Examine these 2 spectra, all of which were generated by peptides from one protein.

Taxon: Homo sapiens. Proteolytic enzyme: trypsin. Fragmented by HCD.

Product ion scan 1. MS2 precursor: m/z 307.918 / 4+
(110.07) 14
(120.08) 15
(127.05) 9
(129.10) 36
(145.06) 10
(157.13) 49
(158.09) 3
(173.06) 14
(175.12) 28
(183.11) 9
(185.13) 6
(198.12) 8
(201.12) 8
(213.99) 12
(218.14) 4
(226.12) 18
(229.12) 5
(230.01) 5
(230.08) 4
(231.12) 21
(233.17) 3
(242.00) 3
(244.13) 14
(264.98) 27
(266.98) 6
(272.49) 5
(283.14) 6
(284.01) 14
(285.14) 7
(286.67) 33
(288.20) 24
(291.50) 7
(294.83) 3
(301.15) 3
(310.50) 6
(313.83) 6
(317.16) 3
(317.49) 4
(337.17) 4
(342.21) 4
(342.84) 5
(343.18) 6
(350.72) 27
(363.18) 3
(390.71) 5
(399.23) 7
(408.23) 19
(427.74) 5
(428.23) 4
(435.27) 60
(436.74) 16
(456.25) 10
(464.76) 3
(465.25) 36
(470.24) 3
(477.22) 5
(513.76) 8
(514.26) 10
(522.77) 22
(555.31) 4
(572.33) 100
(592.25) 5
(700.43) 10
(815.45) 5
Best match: ALDGGN[Deamidated]KHFLR
Est. probability: 0.99
Peaks accounted for: 572.33 y4 | 435.27 y3 | 157.13 a2 | 465.25 y8 2+ | 286.67 y4 2+ | 175.12 y1 | 350.72 y5 2+ | 288.20 y2 | 522.77 y9 2+ | 408.23 y6 2+ | 436.74 y7 2+ | 120.08 imm(F) | 244.13 internal N[Deamidated]K | 110.07 imm(H) | 173.06 internal DG | 145.06 internal DG-CO | 700.43 y5 | 514.26 y9-H2O 2+ 13C | 201.12 internal LD-CO | 513.76 y9-H2O 2+ | 285.14 internal HF | 291.50 y7 3+ | 185.13 b2 | 310.50 y8 3+ | 272.49 y6 3+ | 815.45 y6 | 229.12 internal LD | 555.31 y4-NH3 | 342.21 y5-NH3 2+ | 230.08 internal DGG | 218.14 y3 2+ | 158.09 y1-NH3 | 301.15 internal GN[Deamidated]K

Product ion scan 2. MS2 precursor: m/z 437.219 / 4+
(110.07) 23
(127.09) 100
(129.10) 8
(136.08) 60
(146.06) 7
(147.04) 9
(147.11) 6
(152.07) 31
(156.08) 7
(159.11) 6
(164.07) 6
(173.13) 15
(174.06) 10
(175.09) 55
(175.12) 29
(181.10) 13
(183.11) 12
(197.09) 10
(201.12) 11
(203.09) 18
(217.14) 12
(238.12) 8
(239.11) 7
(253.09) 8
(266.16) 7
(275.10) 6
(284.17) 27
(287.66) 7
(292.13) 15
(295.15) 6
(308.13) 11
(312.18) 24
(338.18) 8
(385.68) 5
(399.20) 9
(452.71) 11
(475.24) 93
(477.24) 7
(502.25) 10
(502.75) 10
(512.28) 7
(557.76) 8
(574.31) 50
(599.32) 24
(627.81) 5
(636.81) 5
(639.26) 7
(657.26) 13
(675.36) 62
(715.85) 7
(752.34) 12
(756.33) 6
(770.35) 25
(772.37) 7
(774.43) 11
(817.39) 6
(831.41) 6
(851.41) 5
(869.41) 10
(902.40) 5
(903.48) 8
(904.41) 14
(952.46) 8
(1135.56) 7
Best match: AMLGTHTMEVTVYHR
Est. probability: 0.99
Peaks accounted for: 475.24 y3 | 675.36 y5 | 136.08 imm(Y) | 175.09 a2 | 574.31 y4 | 175.12 y1 | 312.18 y2 | 110.07 imm(H) | 203.09 b2 | 173.13 internal VT-CO | 183.11 internal VT-H2O | 201.12 internal VT | 774.43 y6 | 903.48 y7 | 338.18 y5 2+ | 238.12 y3 2+ | 715.85 y12 2+ | 287.66 y4 2+ | 239.11 internal TH | 1135.56 y9 | 295.15 y2-NH3 | 636.81 y10 2+ | 627.81 y10-H2O 2+

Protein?
Melanocyte protein PMEL (PMEL, P40967).

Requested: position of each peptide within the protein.
AMLGTHTMEVTVYHR (177-191), ALDGGNKHFLR (224-234).

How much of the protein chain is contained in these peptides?
4% coverage, from 26 of 661 residues.